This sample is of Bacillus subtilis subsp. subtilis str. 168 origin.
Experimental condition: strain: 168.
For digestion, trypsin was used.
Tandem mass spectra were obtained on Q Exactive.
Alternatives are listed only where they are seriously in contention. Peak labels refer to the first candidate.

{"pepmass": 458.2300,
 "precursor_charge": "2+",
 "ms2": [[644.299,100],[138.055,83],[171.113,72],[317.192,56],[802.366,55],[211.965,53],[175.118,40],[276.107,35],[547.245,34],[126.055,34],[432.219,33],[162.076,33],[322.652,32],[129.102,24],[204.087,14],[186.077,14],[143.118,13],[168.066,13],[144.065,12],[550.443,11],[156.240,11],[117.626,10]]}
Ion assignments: 175.118 y1+ | 317.192 y3+ | 432.219 y4+ | 547.245 y5+ | 644.299 y6+ | 322.652 y6++ | 802.366 y8+ | 171.113 b2+ | 143.118 a2+
Leading candidate: IGTPDDAAR (confidence 99%)
Formula: C37H62N12O15
Monoisotopic mass: 914.4458 Da
Bonds covered: 7 of 8
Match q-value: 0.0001
Taxon: Bacillus subtilis
Neutral mass: 914.445 Da
Order not shown by the fragments: none